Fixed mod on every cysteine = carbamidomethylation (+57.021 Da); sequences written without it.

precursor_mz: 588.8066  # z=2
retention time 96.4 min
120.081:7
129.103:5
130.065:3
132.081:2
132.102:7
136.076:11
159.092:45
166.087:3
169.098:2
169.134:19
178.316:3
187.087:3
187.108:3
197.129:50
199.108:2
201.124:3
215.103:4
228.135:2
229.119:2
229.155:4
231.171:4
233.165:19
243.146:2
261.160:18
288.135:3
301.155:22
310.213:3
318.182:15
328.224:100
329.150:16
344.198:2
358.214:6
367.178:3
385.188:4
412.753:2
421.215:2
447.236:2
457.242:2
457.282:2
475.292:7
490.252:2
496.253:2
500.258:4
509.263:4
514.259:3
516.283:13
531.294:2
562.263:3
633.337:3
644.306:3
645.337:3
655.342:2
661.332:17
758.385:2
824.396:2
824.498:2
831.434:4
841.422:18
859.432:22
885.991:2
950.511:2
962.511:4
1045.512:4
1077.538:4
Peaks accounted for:
ion	m/z
y1	132.102
y2	318.182
y4	516.283
y8	962.511
y9	1077.538
b2	215.103
b3	329.150
b4	457.242
b5	514.259
b6	661.332
b7	758.385
b8	859.432
b9	1045.512
y5-18	645.337
y7-17	831.434
b5-18	496.253
b6-17	644.306
b8-18	841.422
b8-18(2+)	421.215
a2	187.108
a6	633.337
internal-PT	199.108
internal-NK	243.146
internal-TW	288.135
internal-PTW-18	367.178
internal-PTW	385.188
internal-NKGF	447.236
imm. F	120.081
imm. W	159.092
First choice: VDNKGFPTWL (99%)
Mods: none
Elemental formula: C56H81N13O15
Monoisotopic mass: 1175.5975 Da
Precursor mass error: +1.0 ppm
Bonds covered: 9 of 9
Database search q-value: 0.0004
Source protein: Ezrin (EZR, P15311)
Residues: 50-59
Protein's organism: Homo sapiens
Neutral mass: 1175.599 Da
Order not shown by the fragments: none

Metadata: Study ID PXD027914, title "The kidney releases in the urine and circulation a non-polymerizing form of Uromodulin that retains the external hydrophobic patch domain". The biological material was derived from Homo sapiens. Sample conditions: method: Orbitrap Fusion Lumos, chymotrypsin digest, EThcD. Proteins were subjected to digestion with chymotrypsin. How were the ions fragmented? By HCD.